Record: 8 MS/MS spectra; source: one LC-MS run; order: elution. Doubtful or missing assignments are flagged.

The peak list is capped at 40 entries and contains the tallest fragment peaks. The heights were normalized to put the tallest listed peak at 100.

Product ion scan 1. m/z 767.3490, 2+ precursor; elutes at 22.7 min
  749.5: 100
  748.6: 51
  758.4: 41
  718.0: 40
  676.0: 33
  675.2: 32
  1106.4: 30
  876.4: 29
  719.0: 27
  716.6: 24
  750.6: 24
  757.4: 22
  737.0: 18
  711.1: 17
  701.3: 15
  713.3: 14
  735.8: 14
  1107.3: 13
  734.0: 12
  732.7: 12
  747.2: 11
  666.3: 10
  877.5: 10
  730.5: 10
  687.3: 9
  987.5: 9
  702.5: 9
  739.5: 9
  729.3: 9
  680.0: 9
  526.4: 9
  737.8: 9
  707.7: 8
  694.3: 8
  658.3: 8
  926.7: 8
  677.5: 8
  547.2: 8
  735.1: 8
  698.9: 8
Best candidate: ALNEN(+0.98)DAEEGTEIK - 0.70; alternatively ALN(+0.98)ENDAEEGTEIK - 0.05
Same sequence; the site is what is uncertain.
Ion assignments, taking the likeliest candidate: [(547.2, "y5"), (658.3, "b6"), (675.2, "y12^2"), (729.3, "b7"), (758.4, "parent-H2O^2"), (876.4, "y8"), (877.5, "y8 M+1"), (987.5, "b9"), (1106.4, "y10"), (1107.3, "y10 M+1")]

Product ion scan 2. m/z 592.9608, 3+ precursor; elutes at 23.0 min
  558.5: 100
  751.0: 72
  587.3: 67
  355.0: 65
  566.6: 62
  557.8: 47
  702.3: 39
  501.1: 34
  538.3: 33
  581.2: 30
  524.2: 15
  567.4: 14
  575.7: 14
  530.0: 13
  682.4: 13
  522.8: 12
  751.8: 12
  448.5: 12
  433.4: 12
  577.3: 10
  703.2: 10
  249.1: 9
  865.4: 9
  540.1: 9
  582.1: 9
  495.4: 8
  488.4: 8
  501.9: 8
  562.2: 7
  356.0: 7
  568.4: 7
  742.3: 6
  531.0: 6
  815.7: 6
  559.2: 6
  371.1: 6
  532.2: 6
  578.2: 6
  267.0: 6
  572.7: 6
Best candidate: FEHKIEQYN(+0.98)GNLQR - 0.98
Ion assignments: [(249.1, "a2"), (433.4, "y7^2"), (501.1, "y12^3"), (524.2, "b4-H2O"), (538.3, "b8^2"), (562.2, "y9^2"), (587.3, "y5"), (682.4, "y11^2"), (702.3, "y6"), (703.2, "y6 M+1"), (751.0, "y12^2"), (815.7, "y13^2"), (865.4, "y7")]

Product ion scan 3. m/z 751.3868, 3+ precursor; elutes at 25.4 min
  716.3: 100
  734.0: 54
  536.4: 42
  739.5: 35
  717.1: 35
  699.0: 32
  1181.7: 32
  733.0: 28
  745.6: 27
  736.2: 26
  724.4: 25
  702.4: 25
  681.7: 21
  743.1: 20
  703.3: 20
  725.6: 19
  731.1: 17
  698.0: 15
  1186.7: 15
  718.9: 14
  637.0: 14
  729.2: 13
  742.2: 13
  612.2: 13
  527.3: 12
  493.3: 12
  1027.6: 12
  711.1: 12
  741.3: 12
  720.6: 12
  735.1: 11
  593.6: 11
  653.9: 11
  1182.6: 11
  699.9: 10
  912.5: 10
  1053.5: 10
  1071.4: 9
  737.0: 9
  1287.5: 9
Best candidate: VVSDRPVVLTN(+0.98)SGGHGGWANTK - 0.80
Ion assignments: [(536.4, "y11^2"), (716.3, "y7-NH3"), (717.1, "y7-NH3 M+1"), (745.6, "parent-H2O^3"), (1027.6, "y20^2"), (1053.5, "b21^2 or y11-H2O"), (1071.4, "y11"), (1181.7, "b11"), (1182.6, "b11 M+1"), (1186.7, "y12"), (1287.5, "y13")]

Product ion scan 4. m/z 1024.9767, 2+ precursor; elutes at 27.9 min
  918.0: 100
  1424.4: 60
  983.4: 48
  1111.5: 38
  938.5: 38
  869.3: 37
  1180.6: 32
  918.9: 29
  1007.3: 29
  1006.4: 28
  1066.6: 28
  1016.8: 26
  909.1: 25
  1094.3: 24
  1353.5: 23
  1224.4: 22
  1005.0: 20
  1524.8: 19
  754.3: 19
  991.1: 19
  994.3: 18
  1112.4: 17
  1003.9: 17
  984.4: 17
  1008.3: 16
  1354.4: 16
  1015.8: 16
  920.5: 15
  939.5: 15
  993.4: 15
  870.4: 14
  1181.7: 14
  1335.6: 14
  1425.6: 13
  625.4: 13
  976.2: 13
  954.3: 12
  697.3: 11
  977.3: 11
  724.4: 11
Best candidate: LTPEAIAEIQNN(+0.98)GGDSSM(+15.99)GK - 0.95
Ion assignments: [(625.4, "b6"), (697.3, "y7"), (754.3, "y8"), (869.3, "y9"), (870.4, "y9 M+1"), (918.0, "y18^2"), (920.5, "b9-H2O"), (938.5, "b9"), (939.5, "b9 M+1"), (983.4, "y10"), (984.4, "y10 M+1"), (1015.8, "parent-H2O^2"), (1066.6, "b10"), (1111.5, "y11"), (1112.4, "y11 M+1"), (1180.6, "b11"), (1181.7, "b11 M+1"), (1224.4, "y12"), (1335.6, "y13-H2O or b13-NH3"), (1353.5, "y13"), (1354.4, "y13 M+1"), (1424.4, "y14"), (1425.6, "y14 M+1"), (1524.8, "b15")]

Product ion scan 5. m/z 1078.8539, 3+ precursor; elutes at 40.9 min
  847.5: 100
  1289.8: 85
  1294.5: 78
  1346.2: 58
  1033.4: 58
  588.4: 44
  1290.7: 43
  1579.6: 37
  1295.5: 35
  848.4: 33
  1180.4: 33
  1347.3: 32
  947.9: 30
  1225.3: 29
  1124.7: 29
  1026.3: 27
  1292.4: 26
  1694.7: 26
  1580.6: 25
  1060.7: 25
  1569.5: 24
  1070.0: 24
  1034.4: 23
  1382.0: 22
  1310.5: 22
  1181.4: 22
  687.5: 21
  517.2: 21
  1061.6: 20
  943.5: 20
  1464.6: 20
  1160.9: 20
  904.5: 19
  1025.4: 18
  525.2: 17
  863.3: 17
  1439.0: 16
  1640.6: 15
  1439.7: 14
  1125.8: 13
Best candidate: EDLNAIEEAEAYGALMEHFNLTQGEIGIR selected as M+1 - 0.90
Ion assignments: [(525.2, "b5-H2O"), (943.5, "y17^2"), (1025.4, "y18^2"), (1060.7, "y19^2"), (1124.7, "b20^2"), (1160.9, "y21^2"), (1225.3, "y22^2"), (1289.8, "y23^2"), (1346.2, "y24^2"), (1382.0, "y25^2"), (1439.0, "y26^2"), (1464.6, "b27-H2O^2")]

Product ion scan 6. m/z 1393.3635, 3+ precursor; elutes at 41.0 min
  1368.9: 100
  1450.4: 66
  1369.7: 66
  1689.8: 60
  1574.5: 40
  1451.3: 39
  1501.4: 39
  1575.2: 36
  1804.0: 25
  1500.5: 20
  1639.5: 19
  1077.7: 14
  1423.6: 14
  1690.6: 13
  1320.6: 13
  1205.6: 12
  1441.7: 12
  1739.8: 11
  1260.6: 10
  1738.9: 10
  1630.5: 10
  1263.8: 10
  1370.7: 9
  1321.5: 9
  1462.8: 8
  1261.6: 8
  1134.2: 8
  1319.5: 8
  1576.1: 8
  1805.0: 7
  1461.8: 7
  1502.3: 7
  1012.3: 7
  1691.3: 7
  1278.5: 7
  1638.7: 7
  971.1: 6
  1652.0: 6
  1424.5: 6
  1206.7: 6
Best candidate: TLDEIEVTEFTYPLC(+57.02)VIDVHNQVAANPDYALSIADIK selected as M+1 - 0.85
Ion assignments: [(1077.7, "y20^2"), (1134.2, "y21^2"), (1205.6, "y11"), (1206.7, "y11 M+1"), (1260.6, "b11-H2O"), (1261.6, "b11-H2O M+1"), (1263.8, "y23^2"), (1278.5, "b11"), (1319.5, "y12"), (1320.6, "y24^2"), (1368.9, "y25^2"), (1423.6, "b12-H2O"), (1424.5, "b12-H2O M+1"), (1441.7, "b12"), (1450.4, "y26^2"), (1461.8, "y14"), (1462.8, "y14 M+1"), (1500.5, "y27^2"), (1574.5, "y28^2"), (1638.7, "y29^2"), (1652.0, "b14"), (1689.8, "y30^2"), (1738.9, "y31^2")]

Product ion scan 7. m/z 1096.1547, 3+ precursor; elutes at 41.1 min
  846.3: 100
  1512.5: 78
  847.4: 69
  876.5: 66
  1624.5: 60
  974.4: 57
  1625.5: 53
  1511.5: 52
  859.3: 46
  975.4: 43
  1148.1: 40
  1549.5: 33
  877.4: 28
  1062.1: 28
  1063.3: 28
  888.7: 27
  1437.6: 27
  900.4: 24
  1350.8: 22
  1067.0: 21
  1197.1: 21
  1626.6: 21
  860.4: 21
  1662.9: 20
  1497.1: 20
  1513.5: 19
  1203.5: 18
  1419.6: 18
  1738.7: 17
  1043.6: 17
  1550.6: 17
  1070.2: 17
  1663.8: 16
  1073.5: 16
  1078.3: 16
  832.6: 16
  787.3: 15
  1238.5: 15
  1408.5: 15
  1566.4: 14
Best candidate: YDIDAN(+0.98)AIWDDGSLIINGTTYQPVDEEEE - 0.60; alternatively YDIDANAIWDDGSLIIN(+0.98)GTTYQPVDEEEE - 0.30
Ion assignments, taking the likeliest candidate: [(832.6, "b15^2"), (846.3, "y7"), (847.4, "y7 M+1"), (974.4, "y8"), (975.4, "y8 M+1"), (1148.1, "b21-H2O^2"), (1238.5, "y10"), (1419.6, "b13-H2O"), (1437.6, "b13")]

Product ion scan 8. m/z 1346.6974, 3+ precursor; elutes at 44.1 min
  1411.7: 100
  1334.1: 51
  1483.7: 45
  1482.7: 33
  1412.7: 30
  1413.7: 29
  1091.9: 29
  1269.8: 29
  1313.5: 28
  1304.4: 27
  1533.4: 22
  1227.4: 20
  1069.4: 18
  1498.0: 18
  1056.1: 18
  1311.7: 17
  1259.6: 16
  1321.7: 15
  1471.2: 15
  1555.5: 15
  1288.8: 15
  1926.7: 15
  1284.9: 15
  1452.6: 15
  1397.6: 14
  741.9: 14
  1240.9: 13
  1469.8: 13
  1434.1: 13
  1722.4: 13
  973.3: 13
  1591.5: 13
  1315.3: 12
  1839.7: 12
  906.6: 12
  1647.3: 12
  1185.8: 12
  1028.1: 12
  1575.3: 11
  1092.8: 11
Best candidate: GEIMDQEAVAQALLDGTIAGAGIDTLAPEPFTLDNPILR selected as M+2 - 0.60
Ion assignments: [(741.9, "y13^2"), (906.6, "y16^2"), (973.3, "b9"), (1028.1, "b21^2"), (1185.8, "y10"), (1313.5, "b27^2"), (1397.6, "y27^2"), (1411.7, "y12"), (1412.7, "y12 M+1"), (1452.6, "b14-NH3"), (1469.8, "b14"), (1482.7, "y13"), (1926.7, "b19")]

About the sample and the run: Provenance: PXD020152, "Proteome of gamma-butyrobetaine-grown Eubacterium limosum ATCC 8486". Source organism: Eubacterium limosum. The protease here was trypsin. Instrument for these spectra: Orbitrap Fusion. The fragment scans are low resolution (about ±0.5 m/z).